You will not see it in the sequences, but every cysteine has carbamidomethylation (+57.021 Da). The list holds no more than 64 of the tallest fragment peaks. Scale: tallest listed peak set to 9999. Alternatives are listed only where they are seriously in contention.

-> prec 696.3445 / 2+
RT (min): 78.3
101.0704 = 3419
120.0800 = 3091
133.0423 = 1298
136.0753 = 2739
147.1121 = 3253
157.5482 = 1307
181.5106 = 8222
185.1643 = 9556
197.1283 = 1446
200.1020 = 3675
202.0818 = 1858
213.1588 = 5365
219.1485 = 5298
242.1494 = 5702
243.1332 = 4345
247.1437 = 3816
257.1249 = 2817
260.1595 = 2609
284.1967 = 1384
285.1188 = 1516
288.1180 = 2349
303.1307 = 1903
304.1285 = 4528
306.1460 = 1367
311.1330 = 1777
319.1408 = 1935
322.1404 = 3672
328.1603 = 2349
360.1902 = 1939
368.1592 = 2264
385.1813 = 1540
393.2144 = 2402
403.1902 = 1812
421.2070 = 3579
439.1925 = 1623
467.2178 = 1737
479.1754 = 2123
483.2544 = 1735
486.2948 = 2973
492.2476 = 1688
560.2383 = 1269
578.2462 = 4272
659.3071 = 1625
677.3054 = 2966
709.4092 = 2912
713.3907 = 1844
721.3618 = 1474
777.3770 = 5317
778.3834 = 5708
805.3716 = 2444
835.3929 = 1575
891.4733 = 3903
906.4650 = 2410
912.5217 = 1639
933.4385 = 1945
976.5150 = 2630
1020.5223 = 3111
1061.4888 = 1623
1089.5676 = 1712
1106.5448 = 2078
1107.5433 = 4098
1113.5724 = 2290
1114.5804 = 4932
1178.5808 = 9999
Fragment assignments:
  101.0704 imm. Q
  120.0800 imm. F
  219.1485 a2
  242.1494 y2-H2O
  243.1332 y2-NH3
  247.1437 b2
  260.1595 y2
  560.2383 b5-H2O
  578.2462 b5
  659.3071 b6-H2O
  677.3054 b6
  777.3770 a7
  805.3716 b7
  933.4385 b8
  1061.4888 b9
Proposed peptide: VFSDEVQQQAQL, 0.99
Modified residues: none
Formula: C60H94N16O22
Monoisotopic mass: 1390.6729 Da
Precursor error: +1.1 ppm
Protein: Eukaryotic translation initiation factor 3 subunit L (EIF3L, Q9Y262)
Observed mass: 1390.674 Da
Peptide ends: one end was not made by the enzyme

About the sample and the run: Derived from Homo sapiens. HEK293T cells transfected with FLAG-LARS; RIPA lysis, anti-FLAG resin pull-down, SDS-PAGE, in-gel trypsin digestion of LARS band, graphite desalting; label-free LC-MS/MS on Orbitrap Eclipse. Sample details: strain: HEK293T; material: cells; genotype: overexpression of FLAG-tagged LARS; extract: anti-FLAG affinity purification, in-gel digest of LARS band. Enzyme used for proteolysis: trypsin. Recorded on Orbitrap Eclipse.